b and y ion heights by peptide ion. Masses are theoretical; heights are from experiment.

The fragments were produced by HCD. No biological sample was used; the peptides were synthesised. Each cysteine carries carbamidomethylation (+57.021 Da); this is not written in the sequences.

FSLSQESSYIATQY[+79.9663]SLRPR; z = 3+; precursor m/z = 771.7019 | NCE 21
> 983.457 ... 100 y16(2+)
> 1039.999 ... 49 y17(2+)
> 875.912 ... 40 y14(2+)
> 811.390 ... 30 y13(2+)
> 939.941 ... 30 y15(2+)
> 235.108 ... 24 b2
> 1083.515 ... 16 y18(2+)
> 435.224 ... 9 b4
> 767.874 ... 9 y12(2+)
> 348.192 ... 7 b3
> 563.282 ... 7 b5
> 692.325 ... 4 b6
> 1021.467 ... 3 b17(2+)
> 272.172 ... 1 y2
> 586.285 ... 1 y9(2+)
> 642.827 ... 1 y10(2+)
> 724.358 ... 1 y11(2+)

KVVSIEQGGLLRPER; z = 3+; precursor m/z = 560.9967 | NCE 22
> 727.410 ... 100 y13(2+)
> 776.944 ... 60 y14(2+)
> 677.875 ... 39 y12(2+)
> 577.817 ... 18 y10(2+)
> 228.171 ... 12 b2
> 513.296 ... 9 y9(2+)
> 634.359 ... 9 y11(2+)
> 327.239 ... 8 b3
> 175.119 ... 4 y1
> 753.936 ... 4 b14(2+)
> 421.243 ... 3 b8(2+)
> 527.355 ... 3 b5
> 557.315 ... 2 y4
> 656.398 ... 2 b6
> 414.271 ... 1 b4
> 449.267 ... 1 y8(2+)

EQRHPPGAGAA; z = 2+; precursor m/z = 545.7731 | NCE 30
> 540.278 ... 100 y7
> 551.268 ... 86 b4
> 501.249 ... 41 b10(2+)
> 465.731 ... 33 b9(2+)
> 414.210 ... 21 b3
> 437.220 ... 21 b8(2+)
> 443.225 ... 21 y6
> 481.252 ... 14 y10(2+)
> 401.701 ... 8 b7(2+)
> 648.321 ... 8 b5
> 833.438 ... 6 y9
> 873.433 ... 5 b8
> 161.092 ... 3 y2
> 324.664 ... 3 b5(2+)
> 373.191 ... 3 b6(2+)
> 677.337 ... 3 y8
> 802.395 ... 3 b7
> 930.454 ... 3 b9

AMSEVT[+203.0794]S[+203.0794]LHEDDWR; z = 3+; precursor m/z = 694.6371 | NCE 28
> 361.198 ... 100 y2
> 857.354 ... 38 y6
> 720.295 ... 16 y5
> 419.159 ... 12 b4
> 940.413 ... 12 y12(2+)
> 970.438 ... 11 y7
> 476.225 ... 10 y3
> 203.085 ... 9 b2
> 518.228 ... 7 b5
> 591.252 ... 7 y4
> 290.117 ... 5 b3
> 175.119 ... 3 y1

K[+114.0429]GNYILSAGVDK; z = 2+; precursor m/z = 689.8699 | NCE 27
> 689.383 ... 100 y7
> 576.299 ... 28 y6
> 802.467 ... 18 y8
> 803.441 ... 14 b6
> 1079.573 ... 14 y10
> 1136.595 ... 14 y11
> 418.230 ... 13 y4
> 147.113 ... 12 y1
> 262.140 ... 10 y2
> 577.273 ... 10 b4
> 965.530 ... 9 y9
> 300.167 ... 8 b2
> 414.210 ... 8 b3
> 489.267 ... 6 y5
> 1117.600 ... 6 b10
> 961.510 ... 4 b8
> 1018.532 ... 4 b9
> 890.473 ... 3 b7
> 1232.627 ... 3 b11
> 361.208 ... 2 y3

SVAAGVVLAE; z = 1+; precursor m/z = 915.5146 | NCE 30
> 485.272 ... 100 b6
> 386.203 ... 56 b5
> 584.340 ... 34 b7
> 258.145 ... 25 b3
> 219.098 ... 21 y2
> 329.182 ... 15 b4
> 187.108 ... 11 b2
> 697.424 ... 11 b8
> 431.250 ... 10 y4
> 332.182 ... 5 y3

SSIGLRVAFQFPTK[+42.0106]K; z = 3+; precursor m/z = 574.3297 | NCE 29
> 717.417 ... 100 y12(2+)
> 515.319 ... 89 y4
> 773.959 ... 45 y13(2+)
> 662.387 ... 36 y5
> 258.163 ... 21 y4(2+)
> 1059.595 ... 19 b10
> 175.071 ... 17 b2
> 931.536 ... 17 b9
> 317.218 ... 15 y2
> 784.468 ... 13 b8
> 688.906 ... 11 y11(2+)
> 418.266 ... 9 y3
> 331.697 ... 7 y5(2+)
> 790.446 ... 7 y6
> 817.475 ... 6 y14(2+)
> 632.364 ... 5 y10(2+)
> 147.113 ... 4 y1
> 614.362 ... 4 b6
> 713.430 ... 4 b7
> 937.514 ... 4 y7
> 1206.663 ... 4 b11
> 345.177 ... 3 b4
> 530.301 ... 3 b10(2+)
> 288.155 ... 2 b3
> 603.835 ... 2 b11(2+)
> 466.272 ... 1 b9(2+)

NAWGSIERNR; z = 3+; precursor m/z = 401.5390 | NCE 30
> 416.225 ... 100 y7(2+)
> 509.265 ... 79 y8(2+)
> 544.783 ... 19 y9(2+)
> 175.119 ... 8 y1
> 186.087 ... 8 b2
> 223.135 ... 6 y3(2+)
> 387.714 ... 6 y6(2+)
> 289.162 ... 2 y2
> 344.198 ... 2 y5(2+)
> 372.167 ... 2 b3
> 831.443 ... 2 y7
> 445.263 ... 1 y3